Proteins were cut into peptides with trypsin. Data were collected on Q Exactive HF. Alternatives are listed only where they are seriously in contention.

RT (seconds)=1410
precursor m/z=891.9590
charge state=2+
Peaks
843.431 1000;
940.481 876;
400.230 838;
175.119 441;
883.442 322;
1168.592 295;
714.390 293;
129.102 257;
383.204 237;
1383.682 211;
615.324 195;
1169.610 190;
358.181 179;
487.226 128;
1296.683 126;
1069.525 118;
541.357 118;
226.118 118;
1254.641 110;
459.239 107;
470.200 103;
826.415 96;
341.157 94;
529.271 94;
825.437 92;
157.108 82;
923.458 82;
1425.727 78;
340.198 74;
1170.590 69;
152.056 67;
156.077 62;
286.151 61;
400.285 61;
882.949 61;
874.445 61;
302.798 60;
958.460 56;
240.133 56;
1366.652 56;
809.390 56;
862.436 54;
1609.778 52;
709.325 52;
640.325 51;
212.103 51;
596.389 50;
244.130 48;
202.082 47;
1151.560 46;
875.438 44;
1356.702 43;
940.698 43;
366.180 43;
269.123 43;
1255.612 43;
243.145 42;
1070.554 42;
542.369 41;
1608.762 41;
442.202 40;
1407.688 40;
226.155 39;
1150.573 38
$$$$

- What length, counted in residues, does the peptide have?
  Length: 15 residues.

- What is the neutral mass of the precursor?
  Take the m/z, subtract 1.00728, multiply what remains by 2, and you get 1781.903 Da.

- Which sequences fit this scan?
  SNREKPLDEGKEPQR (99%)

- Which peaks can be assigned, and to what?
  157.11: y1-H2O | 175.12: y1 | 202.08: b2 | 226.12: PQ internal | 226.16: KP internal | 286.15: y2-NH3 | 341.16: b3-NH3 | 358.18: b3 | 383.20: y3-NH3 | 400.23: y3 | 470.20: b4-NH3 | 487.23: b4 | 529.27: y4 | 615.32: b5 | 640.33: PLDEGK internal | 714.39: y6 | 843.43: y7 | 882.95: parent-H2O^2 | 883.44: parent-NH3^2 | 923.46: b8-NH3 | 940.48: b8 | 958.46: y8 | 1069.53: b9 | 1150.57: y10-H2O | 1151.56: y10-NH3 | 1168.59: y10 | 1254.64: b11 | 1296.68: y11 | 1366.65: b12-NH3 | 1383.68: b12 | 1425.73: y12

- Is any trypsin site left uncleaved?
  Yes; the enzyme missed 2, after R3 and K11.